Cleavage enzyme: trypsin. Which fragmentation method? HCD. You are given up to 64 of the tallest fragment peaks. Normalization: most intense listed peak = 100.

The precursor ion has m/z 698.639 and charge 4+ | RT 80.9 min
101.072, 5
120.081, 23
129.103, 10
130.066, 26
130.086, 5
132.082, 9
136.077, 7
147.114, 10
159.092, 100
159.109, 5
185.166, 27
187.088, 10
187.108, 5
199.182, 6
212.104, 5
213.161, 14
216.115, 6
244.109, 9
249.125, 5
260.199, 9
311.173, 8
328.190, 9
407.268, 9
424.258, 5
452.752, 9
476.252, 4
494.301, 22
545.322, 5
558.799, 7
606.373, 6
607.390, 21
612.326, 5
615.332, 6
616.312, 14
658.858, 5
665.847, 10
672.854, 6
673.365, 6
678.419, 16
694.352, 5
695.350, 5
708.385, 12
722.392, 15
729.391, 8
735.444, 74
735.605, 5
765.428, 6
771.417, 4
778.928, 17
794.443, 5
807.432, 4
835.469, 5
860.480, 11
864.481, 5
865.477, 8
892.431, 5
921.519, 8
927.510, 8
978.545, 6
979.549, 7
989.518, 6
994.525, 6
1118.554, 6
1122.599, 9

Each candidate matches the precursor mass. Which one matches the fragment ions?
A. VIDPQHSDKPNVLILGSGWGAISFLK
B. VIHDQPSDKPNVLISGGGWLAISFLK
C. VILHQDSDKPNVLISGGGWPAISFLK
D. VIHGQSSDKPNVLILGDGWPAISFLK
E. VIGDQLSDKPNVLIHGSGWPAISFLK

A
How many b and y ions match? 18 for A, 12 for B, 7 for C, 8 for D and 7 for E.

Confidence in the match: near certain, 99%
Peaks accounted for:
101.072,imm(Q)
120.081,imm(F)
129.103,y1-H2O
130.086,y1-NH3
147.114,y1
159.092,imm(W)
185.166,a2
212.104,internal PN
213.161,b2
216.115,internal GW-CO
244.109,internal GW
260.199,y2
311.173,internal PNV
328.190,b3
407.268,y3
424.258,internal PNVL
452.752,y8-NH3++
494.301,y4
607.390,y5
616.312,b11++
665.847,b12++
678.419,y6
722.392,b13++
735.444,y7
778.928,b14++
835.469,b15++
860.480,y24+++
892.431,b8
921.519,y8
927.510,b18-NH3++
978.545,y9
979.549,y9 isotope
1122.599,y11